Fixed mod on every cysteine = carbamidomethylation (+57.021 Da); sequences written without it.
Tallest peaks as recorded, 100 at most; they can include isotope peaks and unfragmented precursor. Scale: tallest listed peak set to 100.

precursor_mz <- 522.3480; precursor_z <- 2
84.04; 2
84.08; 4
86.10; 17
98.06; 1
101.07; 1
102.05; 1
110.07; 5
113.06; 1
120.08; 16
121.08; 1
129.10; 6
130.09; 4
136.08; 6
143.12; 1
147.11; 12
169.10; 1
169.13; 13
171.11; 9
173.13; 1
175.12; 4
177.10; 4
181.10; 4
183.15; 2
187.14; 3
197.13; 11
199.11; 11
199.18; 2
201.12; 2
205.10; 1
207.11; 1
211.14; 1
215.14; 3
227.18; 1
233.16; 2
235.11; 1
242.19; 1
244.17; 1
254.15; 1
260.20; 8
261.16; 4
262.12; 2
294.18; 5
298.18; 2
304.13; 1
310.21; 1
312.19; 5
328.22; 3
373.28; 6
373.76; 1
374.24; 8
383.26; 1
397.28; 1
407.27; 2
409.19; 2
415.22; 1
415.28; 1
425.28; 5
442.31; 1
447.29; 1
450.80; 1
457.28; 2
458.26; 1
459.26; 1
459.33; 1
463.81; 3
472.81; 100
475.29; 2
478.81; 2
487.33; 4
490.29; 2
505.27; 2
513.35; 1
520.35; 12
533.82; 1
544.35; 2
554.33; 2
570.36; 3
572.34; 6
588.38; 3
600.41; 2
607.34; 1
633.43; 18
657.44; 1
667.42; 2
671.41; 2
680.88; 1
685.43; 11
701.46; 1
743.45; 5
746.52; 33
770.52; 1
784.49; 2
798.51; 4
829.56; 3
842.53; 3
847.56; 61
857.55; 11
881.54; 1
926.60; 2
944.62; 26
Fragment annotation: y1 (147.11) | y2 (260.20) | y3 (373.28) | y4 (520.35) | y5 (633.43) | y6 (746.52) | y6++ (373.76) | y7 (847.56) | y8 (944.62) | y8++ (472.81) | b2 (197.13) | b3 (298.18) | b6 (671.41) | b7 (784.49) | y1-H2O (129.10) | y1-NH3 (130.09) | y2-H2O (242.19) | y7-H2O (829.56) | y7-H2O++ (415.28) | y8-H2O (926.60) | y8-H2O++ (463.81) | a2 (169.13) | prec-H2O++ (513.35) | internal-PT-CO (171.11) | internal-PT-H2O (181.10) | internal-TL-CO (187.14) | internal-PT (199.11) | internal-LL-CO (199.18) | internal-TL (215.14) | internal-LL (227.18) | internal-LF-CO (233.16) | internal-LF (261.16) | internal-PTL-H2O (294.18) | internal-TLL-H2O (310.21) | internal-PTL (312.19) | internal-TLL (328.22) | internal-LLF (374.24) | internal-PTLL (425.28) | internal-TLLF (475.29) | internal-LLFL (487.33) | internal-PTLLF (572.34) | internal-PTLLFL (685.43) | immonium K-NH3 (84.08) | immonium L/I (86.10) | immonium F (120.08) | immonium F 13C (121.08)
Best candidate: VPTLLFLLK 0.99
PTMs: none; Monoisotopic mass: 1042.6791 Da; Bond coverage: 8 of 8; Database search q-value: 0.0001; Source protein: DEAD/DEAH box helicase domain-containing protein (TGME49_208540, S8GUV1); Protein's organism: Toxoplasma gondii

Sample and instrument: The sample derives from Toxoplasma gondii ME49. The sample: strain: ME49; extract: in-gel tryptic digest. The proteins had been digested by trypsin. Mass spectrometer: Orbitrap Eclipse.